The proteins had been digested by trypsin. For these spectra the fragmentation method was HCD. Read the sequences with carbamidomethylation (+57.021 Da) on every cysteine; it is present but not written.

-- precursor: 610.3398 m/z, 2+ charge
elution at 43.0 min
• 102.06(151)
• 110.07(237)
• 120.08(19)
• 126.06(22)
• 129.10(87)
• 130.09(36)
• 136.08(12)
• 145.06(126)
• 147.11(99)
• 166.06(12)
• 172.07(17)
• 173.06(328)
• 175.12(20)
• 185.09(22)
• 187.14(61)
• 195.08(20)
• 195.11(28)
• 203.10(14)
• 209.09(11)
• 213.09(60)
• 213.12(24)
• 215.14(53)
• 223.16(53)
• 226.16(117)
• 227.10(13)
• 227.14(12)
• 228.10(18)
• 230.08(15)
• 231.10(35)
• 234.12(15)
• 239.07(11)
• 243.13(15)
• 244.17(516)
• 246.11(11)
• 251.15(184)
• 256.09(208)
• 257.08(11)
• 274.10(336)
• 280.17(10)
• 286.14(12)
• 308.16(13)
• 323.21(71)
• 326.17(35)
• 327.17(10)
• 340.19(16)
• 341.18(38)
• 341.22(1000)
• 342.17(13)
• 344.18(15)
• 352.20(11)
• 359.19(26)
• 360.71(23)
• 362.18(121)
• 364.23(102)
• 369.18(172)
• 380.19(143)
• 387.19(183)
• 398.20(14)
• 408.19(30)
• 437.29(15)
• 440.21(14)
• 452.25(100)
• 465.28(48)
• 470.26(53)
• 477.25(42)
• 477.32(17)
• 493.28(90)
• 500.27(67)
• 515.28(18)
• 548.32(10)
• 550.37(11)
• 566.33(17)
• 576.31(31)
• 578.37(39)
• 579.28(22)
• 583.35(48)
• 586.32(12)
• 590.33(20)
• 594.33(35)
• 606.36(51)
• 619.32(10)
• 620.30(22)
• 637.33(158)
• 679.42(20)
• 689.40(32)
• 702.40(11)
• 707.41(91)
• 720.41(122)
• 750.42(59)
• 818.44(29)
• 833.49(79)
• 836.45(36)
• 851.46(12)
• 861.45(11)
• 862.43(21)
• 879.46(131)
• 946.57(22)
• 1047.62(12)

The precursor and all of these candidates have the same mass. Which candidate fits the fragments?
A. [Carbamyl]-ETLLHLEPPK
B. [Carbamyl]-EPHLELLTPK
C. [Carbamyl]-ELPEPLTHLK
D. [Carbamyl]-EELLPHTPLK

The answer is [Carbamyl]-ETLLHLEPPK, option A.

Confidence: 0.99
Marked peaks: y3 at 341.22; y2 at 244.17; b2 at 274.10; b1 at 173.06; immonium H at 110.07; b2-H2O at 256.09; int. LH at 251.15; b3 at 387.19; b3-H2O at 369.18; b5 at 637.33; immonium E at 102.06; int. HLE at 380.19; b7 at 879.46; a1 at 145.06; y6 at 720.41; int. HLE-H2O at 362.18; y2-H2O at 226.16; int. LLH at 364.23; y4-H2O at 452.25; y1 at 147.11; int. LHLE at 493.28; y1-H2O at 129.10; y7 at 833.49; y3-H2O at 323.21; b4 at 500.27; int. TL-CO at 187.14; b6 at 750.42; y4 at 470.26; int. TL at 215.14; int. LH-CO at 223.16; y5 at 583.35; int. TLLH at 465.28; int. HLEP at 477.25; y1-NH3 at 130.09; int. PP at 195.11; a3 at 359.19; y6²⁺ at 360.71; y8 at 946.57; int. LLHL at 477.32; int. LEP at 340.19; int. LE at 243.13; int. EP at 227.10; y2-NH3 at 227.14; a7 at 851.46; y9 at 1047.62; int. EP-H2O at 209.09; a2 at 246.11; b7-H2O at 861.45; y6-H2O at 702.40; b5-H2O at 619.32